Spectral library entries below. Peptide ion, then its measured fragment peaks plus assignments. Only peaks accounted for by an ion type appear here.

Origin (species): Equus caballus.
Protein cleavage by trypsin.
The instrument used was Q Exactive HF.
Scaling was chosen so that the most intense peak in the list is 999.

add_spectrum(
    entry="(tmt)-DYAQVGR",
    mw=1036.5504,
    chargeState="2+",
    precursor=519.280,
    m_z=[175.1190,693.3675,707.3559,579.2972,230.1702,158.0924,508.2606,345.1971,215.1139,112.0873,679.3615,136.0757,314.1822,480.2648,232.1404,363.1664,530.3043,331.2084,459.2668,551.3033,806.4251,863.4507],
    ab=[999,770,681,628,542,434,380,339,260,260,161,154,154,133,124,123,114,112,91,86,80,72],
    label=["y1","y6","b4","b3","whole tag","y1-NH3","b2","b1","y2-NH3","immonium R-NH3","a4","immonium Y","y3-NH3","a2","y2","YAQ internal","y5","y3","y4","a3","b5","b6"]
)
Est. probability: 0.99

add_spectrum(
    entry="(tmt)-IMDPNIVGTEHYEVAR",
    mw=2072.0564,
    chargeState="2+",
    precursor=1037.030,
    m_z=[1484.7490,589.3215,230.1701,343.2541,315.2591,474.2945,774.3892,175.1189,1061.5012,1730.8174,1160.5698,800.4163,1467.7281,110.0716,913.5002,345.2241,637.3303,1012.5665,1299.6814,864.9271,1273.6543,885.5040,474.2670,212.1029,1387.6948,1028.5276,446.2993,325.1867,718.8743,772.4207,246.1560,757.3625,1004.4758,1466.7432,1370.6692,903.4320,1044.4768],
    ab=[999,986,557,333,253,171,168,122,118,116,113,105,100,96,82,80,57,54,52,49,43,42,41,41,37,37,29,28,26,25,24,24,23,23,23,23,22],
    label=["y13","b3","whole tag","b1","a1","b2","y6","y1","y9","y15","y10","b5","y13-NH3","immonium H","b6","y3","y5","b7","b10","b13++","y11","a6","y4","PN internal","y12","parent-NH3++","a2","PNI internal","b11++","a5","y2","y6-NH3","y8","y13-H2O","y12-NH3","y7","y9-NH3"]
)
Est. probability: 0.99

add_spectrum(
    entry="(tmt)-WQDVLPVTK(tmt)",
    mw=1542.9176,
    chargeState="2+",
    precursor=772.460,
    m_z=[230.1701,673.4440,659.3310,376.2754,871.4871,758.4025,477.3231,416.2492,786.5289,885.5955,544.3066,388.2545,1000.6230,843.4924,1067.6136,1128.6847,730.4075,343.1608],
    ab=[999,449,356,320,218,215,145,116,101,70,53,52,44,31,28,27,27,26],
    label=["whole tag","y4","b3","y1","b5","b4","y2","b1","y5","y6","b2","a1","y7","a5","b7","y8","a4","QDV internal"]
)
Est. probability: 0.99

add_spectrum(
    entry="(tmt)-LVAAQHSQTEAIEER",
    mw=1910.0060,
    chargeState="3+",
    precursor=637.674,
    m_z=[110.0716,712.4554,584.3970,230.1702,513.3600,1062.5063,175.1190,304.1613,442.3225,617.3256,684.4611,847.4159,343.2543,975.4771,468.7772,425.2607,746.3678,958.4481,225.0984,459.7709,591.2818,647.8519,1200.5681,1199.5662,433.2039,112.0871,315.2594,957.4639,158.0925,632.0065,197.1034,674.3654,556.4034,231.0980],
    ab=[999,425,347,341,258,256,211,188,143,121,118,104,97,93,92,85,65,63,61,55,54,53,53,52,43,40,40,37,37,35,34,34,32,30],
    label=["immonium H","b5","b4","whole tag","b3","y9","y1","y2","b2","y5","a5","y7","b1","y8","b7++","b6++","y6","y8-NH3","HS internal","b7-H2O++","y10-H2O++","b10++","y10 isotope","y10","y3","immonium R-NH3","a1","y8-H2O","y1-NH3","parent-NH3+++","HS-CO internal","b11-H2O++","a4","TE internal"]
)
Est. probability: 0.99

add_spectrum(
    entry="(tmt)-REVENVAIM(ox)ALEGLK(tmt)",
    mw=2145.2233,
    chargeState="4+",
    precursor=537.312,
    m_z=[514.2903,570.8323,376.2754,644.3499,546.3812,675.4236,478.7716,230.1701,1027.5729,679.8679,657.4126,489.3594,429.2376,191.0850,1140.6553,157.1334,788.5076,1112.6628,857.4672,956.5359,999.5765,245.1834,243.1337,185.1284,928.5432,332.1637,859.5446,219.0797],
    ab=[999,848,570,521,457,452,261,234,202,155,121,117,87,52,52,51,34,34,33,32,29,27,26,26,25,24,21,20],
    label=["b7++","b8++","y1","b9++","y3","y4","b6++","whole tag","b7","b10++","y4-H2O","y2","b5++","M(ox)A-CO internal","b8","AI-CO internal","y5","a8","b5","b6","a7","y2++","LE internal","AI internal","a6","AIM(ox) internal","y6","M(ox)A internal"]
)
Est. probability: 0.99